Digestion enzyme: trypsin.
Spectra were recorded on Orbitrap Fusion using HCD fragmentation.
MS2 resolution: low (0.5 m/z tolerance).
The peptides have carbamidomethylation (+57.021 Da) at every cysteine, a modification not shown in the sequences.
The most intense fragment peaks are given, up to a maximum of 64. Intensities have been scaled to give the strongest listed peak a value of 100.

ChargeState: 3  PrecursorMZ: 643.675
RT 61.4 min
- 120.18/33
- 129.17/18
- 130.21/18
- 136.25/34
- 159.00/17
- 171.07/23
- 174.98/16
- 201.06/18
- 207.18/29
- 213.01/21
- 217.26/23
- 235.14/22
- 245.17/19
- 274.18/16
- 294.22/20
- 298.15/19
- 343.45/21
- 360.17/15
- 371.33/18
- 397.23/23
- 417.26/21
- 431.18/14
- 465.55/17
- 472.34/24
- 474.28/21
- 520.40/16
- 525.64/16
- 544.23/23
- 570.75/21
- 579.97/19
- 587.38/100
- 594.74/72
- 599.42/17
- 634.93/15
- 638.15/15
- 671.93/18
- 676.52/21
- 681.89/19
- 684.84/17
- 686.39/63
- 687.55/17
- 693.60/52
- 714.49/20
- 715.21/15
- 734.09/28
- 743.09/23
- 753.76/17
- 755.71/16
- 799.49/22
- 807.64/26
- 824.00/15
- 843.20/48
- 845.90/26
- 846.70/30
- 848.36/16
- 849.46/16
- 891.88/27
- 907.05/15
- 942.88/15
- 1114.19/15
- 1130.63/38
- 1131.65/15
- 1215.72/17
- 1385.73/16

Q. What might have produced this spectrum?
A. FPAEVAVEGDDIVINGKR (very high, 99%)

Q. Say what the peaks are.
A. imm. F at 120.18; y1 at 174.98; b2 at 245.17; y5²⁺ at 294.22; b3-H2O at 298.15; y3 at 360.17; y4 at 474.28; b5 at 544.23; y5 at 587.38; y17³⁺ at 594.74; y11-H2O²⁺ at 599.42; b13²⁺ at 671.93; y6 at 686.39; y6 M+1 at 687.55; y13²⁺ at 693.60; b7 at 714.49; y14²⁺ at 743.09; y7 at 799.49; y15²⁺ at 807.64; y16²⁺ at 843.20; b11 at 1130.63; b11 M+1 at 1131.65; y11 at 1215.72; y13 at 1385.73